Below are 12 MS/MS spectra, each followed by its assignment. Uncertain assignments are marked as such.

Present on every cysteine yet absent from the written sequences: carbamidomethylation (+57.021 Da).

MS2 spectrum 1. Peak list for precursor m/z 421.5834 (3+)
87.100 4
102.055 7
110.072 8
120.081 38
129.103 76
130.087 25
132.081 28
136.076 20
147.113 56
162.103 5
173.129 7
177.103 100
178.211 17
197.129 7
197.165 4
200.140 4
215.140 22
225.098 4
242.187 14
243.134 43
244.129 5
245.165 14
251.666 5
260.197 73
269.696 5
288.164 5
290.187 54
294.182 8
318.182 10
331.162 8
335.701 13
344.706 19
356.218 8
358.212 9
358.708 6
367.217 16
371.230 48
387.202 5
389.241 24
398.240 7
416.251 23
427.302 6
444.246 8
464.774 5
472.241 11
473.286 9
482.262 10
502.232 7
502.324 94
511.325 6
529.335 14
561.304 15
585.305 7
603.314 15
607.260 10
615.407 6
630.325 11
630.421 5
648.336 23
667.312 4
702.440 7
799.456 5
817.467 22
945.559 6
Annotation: 147.113 y1 +K | 260.197 y2 +I | 502.324 y4 +KN | 251.666 y4^2+ | 615.407 y5 +I | 702.440 y6 +S | 416.251 y7^2+ +E | 529.335 y9^2+ +LI | 561.304 b4 | 648.336 b5 +S | 129.103 y1-H2O | 130.087 y1-NH3 | 242.187 y2-H2O | 630.325 b5-H2O | 356.218 int. LIE | 102.055 imm E | 136.076 imm Y
Peptide candidates:
#1 (ac)-YLIESIKNIK | 99%
PTMs: acetylation on the N-terminus; Intensity explained: 41%; Measured neutral mass: 1261.728 Da

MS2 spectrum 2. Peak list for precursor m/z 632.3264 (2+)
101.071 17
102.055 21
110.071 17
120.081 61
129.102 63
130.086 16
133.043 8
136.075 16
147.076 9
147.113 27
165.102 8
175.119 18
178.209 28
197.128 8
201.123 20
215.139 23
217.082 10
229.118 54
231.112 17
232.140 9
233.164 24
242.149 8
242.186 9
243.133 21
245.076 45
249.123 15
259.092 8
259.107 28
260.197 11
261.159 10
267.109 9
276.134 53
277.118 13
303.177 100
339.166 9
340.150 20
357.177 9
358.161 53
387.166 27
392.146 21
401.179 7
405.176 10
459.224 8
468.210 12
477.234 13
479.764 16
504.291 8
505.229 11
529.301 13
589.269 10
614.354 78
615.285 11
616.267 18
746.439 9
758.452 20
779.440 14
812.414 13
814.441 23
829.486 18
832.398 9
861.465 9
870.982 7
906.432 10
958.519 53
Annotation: none
Peptide candidates: unidentified
Measured neutral mass: 1262.638 Da

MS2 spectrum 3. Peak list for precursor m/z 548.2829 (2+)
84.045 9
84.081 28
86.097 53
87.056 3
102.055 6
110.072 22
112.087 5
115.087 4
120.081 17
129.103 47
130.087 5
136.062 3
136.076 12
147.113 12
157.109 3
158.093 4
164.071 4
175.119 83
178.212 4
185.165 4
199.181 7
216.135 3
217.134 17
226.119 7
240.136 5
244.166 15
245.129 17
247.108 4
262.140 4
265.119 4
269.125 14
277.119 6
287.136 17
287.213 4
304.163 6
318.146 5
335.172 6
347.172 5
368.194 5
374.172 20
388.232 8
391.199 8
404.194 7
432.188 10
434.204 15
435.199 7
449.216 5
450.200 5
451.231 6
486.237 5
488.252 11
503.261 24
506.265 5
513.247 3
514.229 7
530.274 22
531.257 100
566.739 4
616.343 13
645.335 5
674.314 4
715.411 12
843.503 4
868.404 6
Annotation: none
Peptide candidates: no confident match
Measured neutral mass: 1094.551 Da

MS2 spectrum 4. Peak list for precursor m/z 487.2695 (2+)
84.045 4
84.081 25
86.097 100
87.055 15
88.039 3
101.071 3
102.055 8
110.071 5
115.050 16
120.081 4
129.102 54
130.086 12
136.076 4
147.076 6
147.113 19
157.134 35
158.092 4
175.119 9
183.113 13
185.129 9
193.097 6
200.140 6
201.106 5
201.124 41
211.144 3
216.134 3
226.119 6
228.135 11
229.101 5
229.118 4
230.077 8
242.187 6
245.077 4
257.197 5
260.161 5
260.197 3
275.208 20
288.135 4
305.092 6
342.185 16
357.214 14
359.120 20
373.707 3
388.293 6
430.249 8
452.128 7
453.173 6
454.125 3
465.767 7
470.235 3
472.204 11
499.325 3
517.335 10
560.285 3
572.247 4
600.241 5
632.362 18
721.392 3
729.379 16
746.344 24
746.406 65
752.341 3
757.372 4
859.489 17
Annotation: 147.113 y1 +K | 275.208 y2 +K | 388.293 y3 +I | 517.335 y4 +E | 632.362 y5 +D | 746.406 y6 +N | 373.707 y6^2+ | 859.489 y7 +I | 430.249 y7^2+ | 129.102 y1-H2O | 130.086 y1-NH3 | 257.197 y2-H2O | 499.325 y4-H2O | 729.379 y6-NH3 | 359.120 int. NDE | 472.204 int. INDE | 84.045 imm E-H2O | 84.081 imm K-NH3 | 86.097 imm L/I | 87.055 imm N | 88.039 imm D | 102.055 imm E
Peptide candidates:
#1 (ac)-AINDEIKK at M+1 | 90%
PTMs: acetylation on the N-terminus; Intensity explained: 57%; Measured neutral mass: 972.524 Da (M+1 peak)

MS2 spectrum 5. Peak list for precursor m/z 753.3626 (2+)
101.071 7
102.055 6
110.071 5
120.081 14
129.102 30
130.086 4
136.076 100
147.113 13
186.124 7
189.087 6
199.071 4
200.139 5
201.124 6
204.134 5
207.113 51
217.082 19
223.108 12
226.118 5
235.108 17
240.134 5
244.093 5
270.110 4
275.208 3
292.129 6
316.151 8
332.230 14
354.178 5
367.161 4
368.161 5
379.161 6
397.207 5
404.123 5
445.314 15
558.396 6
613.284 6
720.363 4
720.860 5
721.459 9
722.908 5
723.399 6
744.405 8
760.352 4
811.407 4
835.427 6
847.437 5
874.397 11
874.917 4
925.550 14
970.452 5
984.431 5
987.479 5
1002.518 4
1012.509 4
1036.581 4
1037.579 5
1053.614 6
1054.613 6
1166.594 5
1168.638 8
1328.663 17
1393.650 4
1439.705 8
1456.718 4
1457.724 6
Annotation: none
Peptide candidates: not identified
Measured neutral mass: 1504.711 Da

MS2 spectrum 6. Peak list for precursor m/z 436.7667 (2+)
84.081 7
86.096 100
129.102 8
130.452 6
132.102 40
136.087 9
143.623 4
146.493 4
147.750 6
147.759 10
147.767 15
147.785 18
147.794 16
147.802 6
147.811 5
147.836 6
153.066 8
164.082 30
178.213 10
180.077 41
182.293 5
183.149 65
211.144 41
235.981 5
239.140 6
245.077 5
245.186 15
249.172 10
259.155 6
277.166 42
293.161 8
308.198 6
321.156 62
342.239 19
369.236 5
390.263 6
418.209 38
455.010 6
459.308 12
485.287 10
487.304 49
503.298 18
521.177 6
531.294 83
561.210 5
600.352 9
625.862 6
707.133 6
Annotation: none
Peptide candidates: not identified
Measured neutral mass: 871.519 Da

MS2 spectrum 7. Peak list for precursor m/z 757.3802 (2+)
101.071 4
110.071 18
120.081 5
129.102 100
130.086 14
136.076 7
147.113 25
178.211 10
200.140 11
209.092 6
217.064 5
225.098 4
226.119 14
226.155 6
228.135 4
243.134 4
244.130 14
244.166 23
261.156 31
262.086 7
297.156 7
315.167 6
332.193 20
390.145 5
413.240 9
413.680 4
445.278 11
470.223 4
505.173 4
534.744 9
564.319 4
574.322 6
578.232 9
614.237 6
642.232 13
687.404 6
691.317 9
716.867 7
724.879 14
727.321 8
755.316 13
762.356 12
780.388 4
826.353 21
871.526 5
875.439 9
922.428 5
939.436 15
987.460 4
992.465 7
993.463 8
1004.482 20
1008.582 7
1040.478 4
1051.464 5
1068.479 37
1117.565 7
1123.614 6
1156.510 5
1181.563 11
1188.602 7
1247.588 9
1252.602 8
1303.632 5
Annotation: 147.113 y1 +K | 261.156 y2 +N | 332.193 y3 +A | 445.278 y4 +I | 574.322 y5 +E | 687.404 y6 +L | 871.526 y8 +LA | 1008.582 y9 +H | 1123.614 y10 +D | 262.086 b2 +M(ox)N | 390.145 b3 +Q | 505.173 b4 +D | 642.232 b5 +H | 755.316 b6 +L | 826.353 b7 +A | 413.680 b7^2+ | 939.436 b8 +L | 470.223 b8^2+ | 1068.479 b9 +E | 534.744 b9^2+ | 1181.563 b10 +I | 1252.602 b11 +A | 129.102 y1-H2O | 130.086 y1-NH3 | 244.130 y2-NH3 | 315.167 y3-NH3 | 578.232 b5-CH4SO | 691.317 b6-CH4SO | 762.356 b7-CH4SO | 875.439 b8-CH4SO | 1004.482 b9-CH4SO | 1117.565 b10-CH4SO | 1188.602 b11-CH4SO | 614.237 a5 | 727.321 a6 | 1040.478 a9 | 724.879 p-CH4SO^2+ | 243.134 int. LE | 101.071 imm Q | 110.071 imm H
Peptide candidates:
#1 M(ox)NQDHLALEIANK at M+1 | 99%
PTMs: oxidation on M1; Intensity explained: 75%; Measured neutral mass: 1512.746 Da (M+1 peak)

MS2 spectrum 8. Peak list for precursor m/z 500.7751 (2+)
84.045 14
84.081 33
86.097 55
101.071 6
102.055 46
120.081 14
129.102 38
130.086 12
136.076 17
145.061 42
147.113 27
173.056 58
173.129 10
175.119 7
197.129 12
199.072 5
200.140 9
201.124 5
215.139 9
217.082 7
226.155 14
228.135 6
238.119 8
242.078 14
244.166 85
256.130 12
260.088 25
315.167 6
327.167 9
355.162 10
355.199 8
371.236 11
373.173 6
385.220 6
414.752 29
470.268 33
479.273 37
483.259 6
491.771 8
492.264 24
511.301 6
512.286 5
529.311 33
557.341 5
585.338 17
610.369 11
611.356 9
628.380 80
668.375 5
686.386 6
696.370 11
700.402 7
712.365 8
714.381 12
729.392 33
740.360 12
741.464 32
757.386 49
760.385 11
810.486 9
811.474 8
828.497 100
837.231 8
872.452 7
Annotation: 147.113 y1 +K | 244.166 y2 +P | 529.311 y4 +RE | 628.380 y5 +V | 741.464 y6 +I | 371.236 y6^2+ | 828.497 y7 +S | 414.752 y7^2+ | 129.102 y1-H2O | 130.086 y1-NH3 | 226.155 y2-H2O | 355.199 y3-H2O | 511.301 y4-H2O | 512.286 y4-NH3 | 610.369 y5-H2O | 611.356 y5-NH3 | 810.486 y7-H2O | 811.474 y7-NH3 | 173.129 int. SI-CO | 201.124 int. SI | 385.220 int. VRE | 84.045 imm E-H2O | 84.081 imm K-NH3 | 86.097 imm L/I | 102.055 imm E
Peptide candidates:
#1 (ac)-ESIVREPK at M+1 | 90%
PTMs: acetylation on the N-terminus; Intensity explained: 54%; Measured neutral mass: 999.536 Da (M+1 peak)

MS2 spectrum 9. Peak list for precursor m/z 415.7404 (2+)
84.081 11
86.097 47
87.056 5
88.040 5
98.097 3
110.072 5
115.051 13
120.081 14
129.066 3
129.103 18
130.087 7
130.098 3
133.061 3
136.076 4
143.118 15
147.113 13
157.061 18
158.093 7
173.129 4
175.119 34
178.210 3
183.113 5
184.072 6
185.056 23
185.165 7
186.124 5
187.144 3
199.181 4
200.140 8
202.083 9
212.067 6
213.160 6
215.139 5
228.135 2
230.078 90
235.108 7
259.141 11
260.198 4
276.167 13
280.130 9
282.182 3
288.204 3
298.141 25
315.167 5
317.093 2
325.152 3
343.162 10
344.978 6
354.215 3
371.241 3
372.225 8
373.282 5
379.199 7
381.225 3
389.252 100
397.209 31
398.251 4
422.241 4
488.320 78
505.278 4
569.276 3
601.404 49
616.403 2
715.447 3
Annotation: 175.119 y1 +R | 276.167 y2 +T | 389.252 y3 +L | 488.320 y4 +V | 601.404 y5 +L | 715.447 y6 +N | 230.078 b2 +N(deam)N | 343.162 b3 +L | 158.093 y1-NH3 | 259.141 y2-NH3 | 371.241 y3-H2O | 372.225 y3-NH3 | 212.067 b2-H2O | 325.152 b3-H2O | 88.040 a1 | 202.083 a2 | 315.167 a3 | 185.165 int. LV-CO | 187.144 int. LT-CO | 200.140 int. NL-CO | 213.160 int. LV | 215.139 int. LT | 228.135 int. NL | 86.097 imm L/I | 87.056 imm N
Peptide candidates:
#1 N(deam)NLVLTR | 75%
#2 NN(deam)LVLTR | 20%
Measured neutral mass: 829.466 Da

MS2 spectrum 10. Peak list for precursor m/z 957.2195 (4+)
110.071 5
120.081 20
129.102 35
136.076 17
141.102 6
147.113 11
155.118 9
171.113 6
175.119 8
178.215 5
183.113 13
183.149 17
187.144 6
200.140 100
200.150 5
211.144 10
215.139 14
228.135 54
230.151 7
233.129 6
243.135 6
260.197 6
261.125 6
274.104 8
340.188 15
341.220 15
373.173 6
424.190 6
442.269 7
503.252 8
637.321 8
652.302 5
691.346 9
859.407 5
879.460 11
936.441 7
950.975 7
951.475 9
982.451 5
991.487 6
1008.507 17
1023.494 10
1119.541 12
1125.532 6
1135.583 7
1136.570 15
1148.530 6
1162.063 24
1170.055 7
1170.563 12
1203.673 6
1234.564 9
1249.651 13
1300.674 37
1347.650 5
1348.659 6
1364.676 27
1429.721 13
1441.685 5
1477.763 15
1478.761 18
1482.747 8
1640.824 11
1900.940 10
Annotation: 147.113 y1 +K | 260.197 y2 +L | 637.321 y5 +DDF | 879.460 y7 +NK | 1008.507 y8 +E | 1136.570 y9 +Q | 1249.651 y10 +L | 1364.676 y11 +D | 1477.763 y12 +I | 1640.824 y13 +Y | 1900.940 y15 +PY | 950.975 y15^2+ | 1125.532 y18^2+ +DM(ox)S | 1441.685 y23^2+ | 228.135 b2 +NI | 341.220 b3 +I | 442.269 b4 +T | 129.102 y1-H2O | 991.487 y8-NH3 | 1119.541 y9-NH3 | 1347.650 y11-NH3 | 200.140 a2 | 183.149 int. PI-CO | 187.144 int. IT-CO | 211.144 int. PI | 215.139 int. IT | 233.129 int. PY-CO | 243.135 int. IE | 261.125 int. PY | 340.188 int. PIE | 424.190 int. PYY | 503.252 int. PIEY | 652.302 int. PYYID | 120.081 imm F | 136.076 imm Y | 951.475 y15^2+ 13C | 1348.659 y11-NH3 13C | 1478.761 y12 13C
Peptide candidates:
#1 NIITPIEYYKNNIDM(ox)SPYYIDLQENKDDFLK | 99%
PTMs: oxidation on M15; Intensity explained: 70%; Measured neutral mass: 3824.849 Da

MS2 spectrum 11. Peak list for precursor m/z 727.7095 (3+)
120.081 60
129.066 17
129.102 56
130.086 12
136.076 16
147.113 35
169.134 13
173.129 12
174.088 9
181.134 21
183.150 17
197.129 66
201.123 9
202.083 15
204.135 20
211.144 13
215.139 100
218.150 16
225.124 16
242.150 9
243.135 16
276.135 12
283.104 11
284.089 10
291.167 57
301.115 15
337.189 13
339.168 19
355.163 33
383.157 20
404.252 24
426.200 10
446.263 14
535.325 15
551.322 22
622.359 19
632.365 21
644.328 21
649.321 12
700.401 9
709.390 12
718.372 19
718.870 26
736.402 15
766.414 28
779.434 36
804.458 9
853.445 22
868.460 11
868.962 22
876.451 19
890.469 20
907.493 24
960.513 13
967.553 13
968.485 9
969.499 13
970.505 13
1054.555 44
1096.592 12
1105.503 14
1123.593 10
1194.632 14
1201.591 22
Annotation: none
Peptide candidates: none found
Measured neutral mass: 2180.107 Da

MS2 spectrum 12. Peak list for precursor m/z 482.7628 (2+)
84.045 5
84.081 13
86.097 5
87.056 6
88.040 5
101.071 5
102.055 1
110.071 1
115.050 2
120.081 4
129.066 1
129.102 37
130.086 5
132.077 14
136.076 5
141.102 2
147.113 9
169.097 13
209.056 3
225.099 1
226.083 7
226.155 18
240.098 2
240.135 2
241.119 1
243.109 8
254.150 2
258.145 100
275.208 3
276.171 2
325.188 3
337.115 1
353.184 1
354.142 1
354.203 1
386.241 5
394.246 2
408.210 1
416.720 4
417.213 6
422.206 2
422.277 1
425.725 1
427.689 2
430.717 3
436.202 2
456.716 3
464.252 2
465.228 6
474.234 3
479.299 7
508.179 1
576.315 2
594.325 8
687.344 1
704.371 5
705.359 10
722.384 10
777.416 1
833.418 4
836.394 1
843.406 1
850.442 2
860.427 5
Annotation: 147.113 y1 +K | 275.208 y2 +K | 422.277 y3 +F | 479.299 y4 +G | 594.325 y5 +N(deam) | 722.384 y6 +Q | 850.442 y7 +Q | 425.725 y7^2+ | 129.102 y1-H2O | 130.086 y1-NH3 | 705.359 y6-NH3 | 833.418 y7-NH3 | 417.213 y7-NH3^2+ | 353.184 b3-NH3 | 84.045 imm Q-NH3 | 84.081 imm K-NH3 | 86.097 imm L/I | 101.071 imm Q | 120.081 imm F
Peptide candidates:
#1 IQQN(deam)GFKK at M+1 | 85%
PTMs: deamidation on N4; Intensity explained: 35%; Measured neutral mass: 963.511 Da (M+1 peak)

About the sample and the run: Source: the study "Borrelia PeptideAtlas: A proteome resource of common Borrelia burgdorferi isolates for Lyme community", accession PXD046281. Origin (species): Borreliella burgdorferi. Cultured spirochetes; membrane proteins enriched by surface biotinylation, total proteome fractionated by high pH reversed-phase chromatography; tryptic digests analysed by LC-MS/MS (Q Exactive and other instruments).